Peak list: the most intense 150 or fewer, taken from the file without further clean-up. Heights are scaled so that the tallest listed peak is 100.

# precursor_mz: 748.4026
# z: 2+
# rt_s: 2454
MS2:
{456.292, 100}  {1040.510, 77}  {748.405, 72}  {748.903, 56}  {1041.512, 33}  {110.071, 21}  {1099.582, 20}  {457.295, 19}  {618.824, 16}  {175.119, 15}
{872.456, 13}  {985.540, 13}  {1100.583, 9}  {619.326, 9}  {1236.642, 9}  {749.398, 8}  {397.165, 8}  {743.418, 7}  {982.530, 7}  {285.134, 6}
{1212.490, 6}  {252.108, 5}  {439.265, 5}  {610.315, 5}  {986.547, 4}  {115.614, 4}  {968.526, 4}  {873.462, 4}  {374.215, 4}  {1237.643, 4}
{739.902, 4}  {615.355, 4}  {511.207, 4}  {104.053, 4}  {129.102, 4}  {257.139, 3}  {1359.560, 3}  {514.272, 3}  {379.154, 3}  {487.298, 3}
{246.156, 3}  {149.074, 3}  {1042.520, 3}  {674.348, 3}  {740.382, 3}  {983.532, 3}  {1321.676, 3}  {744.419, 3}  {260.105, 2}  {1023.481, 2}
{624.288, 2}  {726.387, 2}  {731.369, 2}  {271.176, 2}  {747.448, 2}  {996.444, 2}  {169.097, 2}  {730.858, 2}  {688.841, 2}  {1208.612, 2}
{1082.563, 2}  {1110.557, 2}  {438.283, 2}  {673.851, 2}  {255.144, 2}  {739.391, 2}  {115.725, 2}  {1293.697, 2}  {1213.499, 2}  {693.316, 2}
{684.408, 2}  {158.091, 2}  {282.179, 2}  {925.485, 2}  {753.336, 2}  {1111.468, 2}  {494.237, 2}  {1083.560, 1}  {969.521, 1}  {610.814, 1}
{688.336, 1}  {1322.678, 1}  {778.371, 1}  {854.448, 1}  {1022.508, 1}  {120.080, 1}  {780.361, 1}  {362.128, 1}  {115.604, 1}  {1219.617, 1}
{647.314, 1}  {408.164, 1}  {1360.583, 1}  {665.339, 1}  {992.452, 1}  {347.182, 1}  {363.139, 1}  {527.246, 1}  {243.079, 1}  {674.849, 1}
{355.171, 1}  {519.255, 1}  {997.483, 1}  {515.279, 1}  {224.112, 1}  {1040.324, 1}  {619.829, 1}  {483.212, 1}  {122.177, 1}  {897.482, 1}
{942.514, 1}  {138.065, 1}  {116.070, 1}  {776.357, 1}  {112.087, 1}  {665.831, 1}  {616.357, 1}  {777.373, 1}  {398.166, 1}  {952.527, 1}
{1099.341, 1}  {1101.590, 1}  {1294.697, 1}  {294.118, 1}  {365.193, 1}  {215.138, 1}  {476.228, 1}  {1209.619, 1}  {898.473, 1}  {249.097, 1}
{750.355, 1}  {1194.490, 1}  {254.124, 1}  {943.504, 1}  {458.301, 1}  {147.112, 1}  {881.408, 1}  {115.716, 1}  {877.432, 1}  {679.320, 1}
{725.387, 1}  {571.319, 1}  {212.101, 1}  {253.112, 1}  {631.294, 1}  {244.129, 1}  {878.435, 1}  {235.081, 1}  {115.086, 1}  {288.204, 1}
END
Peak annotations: 175.119 -> y1 +R; 288.204 -> y2 +L; 456.292 -> y4 +PA; 571.319 -> y5 +D; 684.408 -> y6 +I; 982.530 -> y9 +PNS; 244.129 -> b3 +AAT; 514.272 -> b5 +NR; 925.485 -> b9; 1040.510 -> b10 +D; 1208.612 -> b12 +PA; 1321.676 -> b13 +L; 158.091 -> y1-NH3; 271.176 -> y2-NH3; 438.283 -> y4-H2O; 439.265 -> y4-NH3; 1022.508 -> b10-H2O; 1023.481 -> b10-NH3; 115.086 -> a2; 1293.697 -> a13; 739.391 -> p-H2O++; 748.405 -> p++; 169.097 -> PA internal; 212.101 -> PN internal; 282.179 -> PAL internal; 527.246 -> PNSID internal; 112.087 -> imm R-NH3; 457.295 -> y4 isotope; 458.301 -> y4 2nd isotope; 515.279 -> b5 isotope; 748.903 -> p++ isotope; 749.398 -> p++ 2nd isotope; 983.532 -> y9 isotope; 1041.512 -> b10 isotope; 1042.520 -> b10 2nd isotope; 1209.619 -> b12 isotope; 1294.697 -> a13 isotope; 1322.678 -> b13 isotope
First choice: AATNRPNSIDPALR
Match confidence: fairly confident, 90%
Other possibilities: none
Modifications: none
Calculated mass: 1494.7903 Da
Bonds covered: 7 of 13
Residues the ladder does not order: A1-T3, N4-R5, P6-S8, P11-A12

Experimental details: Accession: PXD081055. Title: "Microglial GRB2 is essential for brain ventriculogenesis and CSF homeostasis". Origin (species): Mus musculus. Enzymatic digestion was performed using trypsin. The instrument was Q Exactive Plus, and the fragmentation method was HCD.